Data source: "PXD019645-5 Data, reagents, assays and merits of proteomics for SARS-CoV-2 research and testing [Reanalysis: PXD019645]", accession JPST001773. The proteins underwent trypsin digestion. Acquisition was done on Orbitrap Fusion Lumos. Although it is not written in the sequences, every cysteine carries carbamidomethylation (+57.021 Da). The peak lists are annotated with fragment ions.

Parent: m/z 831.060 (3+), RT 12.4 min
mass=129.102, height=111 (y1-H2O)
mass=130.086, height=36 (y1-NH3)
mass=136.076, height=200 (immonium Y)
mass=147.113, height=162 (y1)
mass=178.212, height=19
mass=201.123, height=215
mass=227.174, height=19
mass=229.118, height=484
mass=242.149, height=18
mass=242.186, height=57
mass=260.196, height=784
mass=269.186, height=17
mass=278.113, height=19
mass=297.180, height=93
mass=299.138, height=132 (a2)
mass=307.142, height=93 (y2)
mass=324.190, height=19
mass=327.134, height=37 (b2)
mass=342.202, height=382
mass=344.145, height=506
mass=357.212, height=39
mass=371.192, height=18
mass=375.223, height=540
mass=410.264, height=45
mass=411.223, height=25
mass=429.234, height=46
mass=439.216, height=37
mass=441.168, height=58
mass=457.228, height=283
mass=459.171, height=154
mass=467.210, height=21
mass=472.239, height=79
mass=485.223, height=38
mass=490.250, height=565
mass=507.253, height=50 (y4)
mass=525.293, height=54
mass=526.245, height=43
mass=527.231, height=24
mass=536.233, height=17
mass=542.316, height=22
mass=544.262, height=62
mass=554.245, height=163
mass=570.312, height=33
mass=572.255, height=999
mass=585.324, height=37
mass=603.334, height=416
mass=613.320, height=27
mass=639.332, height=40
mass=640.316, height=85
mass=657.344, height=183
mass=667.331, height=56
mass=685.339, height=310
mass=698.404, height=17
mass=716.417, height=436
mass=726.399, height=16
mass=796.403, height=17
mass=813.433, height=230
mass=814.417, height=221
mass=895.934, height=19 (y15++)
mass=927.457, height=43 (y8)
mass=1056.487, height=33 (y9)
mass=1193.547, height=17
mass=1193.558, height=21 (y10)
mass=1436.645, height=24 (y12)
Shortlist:
#1 YYNLM[Oxidation]IQLDQHEGSYLSICK | 0.90
PTMs: oxidation on M5; Calculated mass: 2490.1559 Da; Share of listed intensity explained: 11%; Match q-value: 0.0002; Precursor neutral mass: 2490.158 Da; Order not fixed by the main ion series: N3-M5, I6-L8, D9-Q10, G13-L16, S17-I18